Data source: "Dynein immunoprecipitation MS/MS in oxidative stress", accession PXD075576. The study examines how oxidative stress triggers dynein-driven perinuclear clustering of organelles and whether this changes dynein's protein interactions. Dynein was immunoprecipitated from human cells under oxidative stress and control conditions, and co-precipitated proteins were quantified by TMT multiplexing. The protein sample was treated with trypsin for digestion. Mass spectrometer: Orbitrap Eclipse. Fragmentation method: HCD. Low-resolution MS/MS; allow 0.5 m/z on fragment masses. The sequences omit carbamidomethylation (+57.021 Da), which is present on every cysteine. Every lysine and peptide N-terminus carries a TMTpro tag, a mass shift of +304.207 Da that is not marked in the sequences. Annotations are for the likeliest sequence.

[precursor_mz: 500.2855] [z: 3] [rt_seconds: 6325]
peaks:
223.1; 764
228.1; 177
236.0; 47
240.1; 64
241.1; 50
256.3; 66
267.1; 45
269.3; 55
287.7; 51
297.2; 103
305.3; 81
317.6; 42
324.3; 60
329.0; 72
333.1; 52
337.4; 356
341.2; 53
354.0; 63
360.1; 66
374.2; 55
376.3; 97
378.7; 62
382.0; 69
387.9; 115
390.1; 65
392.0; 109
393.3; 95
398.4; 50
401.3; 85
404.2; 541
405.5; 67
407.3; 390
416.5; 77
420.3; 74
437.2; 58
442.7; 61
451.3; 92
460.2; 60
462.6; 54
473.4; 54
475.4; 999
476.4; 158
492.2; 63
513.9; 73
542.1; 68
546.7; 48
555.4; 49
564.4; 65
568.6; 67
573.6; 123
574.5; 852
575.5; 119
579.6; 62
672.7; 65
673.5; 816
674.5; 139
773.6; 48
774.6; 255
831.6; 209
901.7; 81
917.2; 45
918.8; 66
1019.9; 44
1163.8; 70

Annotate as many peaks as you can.
y_2 +GF 223.1, y_4 +GI 393.3, b_1 +V 404.2, b_2 +A 475.4, b_3 +V 574.5, b_4 +V 673.5, b_4++ 337.4, b_5 +T 774.6, b_5++ 387.9, b_6 +G 831.6, b_6++ 416.5, b_10 1163.8, b_6-H2O++ 407.3, b_10-H2O++ 573.6, a_1 376.3, b_2 iso1 476.4, b_3 iso1 575.5, b_4 iso1 674.5

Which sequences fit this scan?
VAVVTGSTSGIGF
Confidence: very high, 99%
Other candidates: nothing close

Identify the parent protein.
Dehydrogenase/reductase SDR family member 2, mitochondrial (DHRS2, Q13268), residues 38 to 50.